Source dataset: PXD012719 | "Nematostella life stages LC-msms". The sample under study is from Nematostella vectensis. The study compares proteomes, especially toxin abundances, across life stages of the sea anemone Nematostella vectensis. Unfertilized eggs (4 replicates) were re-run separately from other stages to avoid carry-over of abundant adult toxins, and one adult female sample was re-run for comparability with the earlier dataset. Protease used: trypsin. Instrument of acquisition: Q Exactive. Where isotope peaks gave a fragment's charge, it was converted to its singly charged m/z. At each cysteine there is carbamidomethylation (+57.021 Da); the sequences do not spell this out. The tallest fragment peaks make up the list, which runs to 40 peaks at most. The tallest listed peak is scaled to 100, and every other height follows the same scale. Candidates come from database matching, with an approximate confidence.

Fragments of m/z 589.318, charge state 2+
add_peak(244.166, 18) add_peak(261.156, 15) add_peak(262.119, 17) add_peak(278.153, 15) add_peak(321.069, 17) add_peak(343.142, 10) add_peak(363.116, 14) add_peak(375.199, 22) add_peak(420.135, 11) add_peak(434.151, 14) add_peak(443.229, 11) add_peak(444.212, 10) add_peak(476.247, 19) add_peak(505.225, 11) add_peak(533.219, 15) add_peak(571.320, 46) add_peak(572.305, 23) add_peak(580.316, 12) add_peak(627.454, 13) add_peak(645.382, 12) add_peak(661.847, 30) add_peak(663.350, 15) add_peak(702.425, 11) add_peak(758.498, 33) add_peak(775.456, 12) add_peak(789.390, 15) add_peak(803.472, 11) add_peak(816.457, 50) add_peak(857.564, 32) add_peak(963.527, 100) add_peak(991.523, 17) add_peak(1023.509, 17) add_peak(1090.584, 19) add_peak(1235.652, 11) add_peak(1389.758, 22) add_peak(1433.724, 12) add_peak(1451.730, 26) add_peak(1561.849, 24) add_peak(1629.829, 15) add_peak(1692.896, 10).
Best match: CCVMLLLLR [0.90]
PTMs: only the fixed ones
Molecular formula: C50H92N14O12S3
Share of listed intensity explained: 15%
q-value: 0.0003
Protein's organism: Nematostella vectensis
Residues whose order the peaks leave open: L5-R9
Assigned peaks: 627.454 = y5; 758.498 = y6; 857.564 = y7; 321.069 = b2; 420.135 = b3; 580.316 = parent-H2O++